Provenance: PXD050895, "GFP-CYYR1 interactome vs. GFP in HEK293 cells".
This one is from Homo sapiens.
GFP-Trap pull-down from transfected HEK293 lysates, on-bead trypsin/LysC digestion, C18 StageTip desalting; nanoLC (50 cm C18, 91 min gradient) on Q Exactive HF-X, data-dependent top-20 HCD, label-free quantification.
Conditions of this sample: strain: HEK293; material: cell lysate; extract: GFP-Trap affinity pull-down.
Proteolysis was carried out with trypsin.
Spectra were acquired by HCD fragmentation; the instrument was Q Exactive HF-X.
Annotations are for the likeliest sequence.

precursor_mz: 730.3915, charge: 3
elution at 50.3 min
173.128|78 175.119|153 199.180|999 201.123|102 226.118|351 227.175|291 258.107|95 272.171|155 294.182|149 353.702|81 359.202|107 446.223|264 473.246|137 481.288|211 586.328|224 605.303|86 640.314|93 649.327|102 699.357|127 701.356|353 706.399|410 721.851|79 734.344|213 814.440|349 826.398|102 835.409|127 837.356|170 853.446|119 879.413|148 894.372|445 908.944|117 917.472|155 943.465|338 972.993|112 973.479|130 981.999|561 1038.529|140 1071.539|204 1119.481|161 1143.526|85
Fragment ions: 294.182 (y2), 853.446 (y13 2+), 917.472 (y14 2+), 981.999 (y15 2+), 1038.529 (y16 2+), 227.175 (b2), 972.993 (y15-H2O 2+), 973.479 (y15-NH3 2+), 826.398 (b13-NH3 2+), 199.180 (a2)
Assignment: LIEQYELREEHIDKVFK
Certainty: 0.90
Mods: none
Molecular formula: C100H157N25O30
Monoisotopic mass: 2188.1528 Da
Precursor mass error: -0.1 ppm
Matched intensity: 33%
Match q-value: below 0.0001
From protein: Alpha-taxilin (TXLNA, P40222)
Residues: 312-328
Probably mixed in: YRDVAECGPQQELDLNSPR/3 at m/z 730.68, with 175.119 (y1), 272.171 (y2), 359.202 (y3), 473.246 (y4), 586.328 (y5), 605.303 (b5), 701.356 (y6), 734.344 (b6), 814.440 (y7), 837.356 (b7), 894.372 (b8), 1071.539 (y9), 1119.481 (b10)